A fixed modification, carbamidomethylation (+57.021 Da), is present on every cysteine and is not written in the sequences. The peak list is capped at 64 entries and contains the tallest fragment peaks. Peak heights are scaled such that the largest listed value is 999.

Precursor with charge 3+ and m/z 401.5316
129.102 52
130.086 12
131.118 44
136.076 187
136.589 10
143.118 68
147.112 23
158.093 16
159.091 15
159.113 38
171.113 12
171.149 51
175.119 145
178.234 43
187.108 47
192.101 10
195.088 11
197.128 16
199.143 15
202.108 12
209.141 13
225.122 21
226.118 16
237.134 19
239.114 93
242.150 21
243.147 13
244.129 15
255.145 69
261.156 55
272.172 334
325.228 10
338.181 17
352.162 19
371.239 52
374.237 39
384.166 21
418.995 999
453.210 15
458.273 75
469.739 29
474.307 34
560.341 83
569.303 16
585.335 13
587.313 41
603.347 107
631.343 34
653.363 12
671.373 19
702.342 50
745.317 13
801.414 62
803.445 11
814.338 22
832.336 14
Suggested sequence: YTHVDESVPR, 0.99
PTMs: none
Formula: C52H79N15O18
Precursor mass error: +0.2 ppm
Share of listed intensity explained: 36%
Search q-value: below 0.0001
From protein: Pyroglutamyl-peptidase 1-like (LOC113502031, A0A7E5WGE5)
Protein positions: 59-68
Organism: Trichoplusia ni
Residues the ladder does not order: Y1-T2
Explained peaks: {"136.076": "Y immonium", "136.589": "y2^2+", "158.093": "y1-NH3", "175.119": "y1", "255.145": "y2-NH3", "272.172": "y2", "338.181": "int THV", "352.162": "int HVD", "371.239": "y3", "384.166": "b3-H2O", "453.210": "int THVD", "458.273": "y4", "469.739": "y8^2+", "569.303": "y5-H2O", "587.313": "y5", "702.342": "y6", "745.317": "b6", "801.414": "y7", "814.338": "b7-H2O"}

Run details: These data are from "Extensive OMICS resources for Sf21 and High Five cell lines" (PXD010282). The study covers Spodoptera frugiperda and Trichoplusia ni. Sample details: strain: High Five; material: cells; extract: tryptic peptides, high pH reversed-phase prefractionated; method: MaxQuant Andromeda peak list, HCD FTMS. The proteins underwent trypsin digestion. Where isotope peaks gave a fragment's charge, it was converted to its singly charged m/z.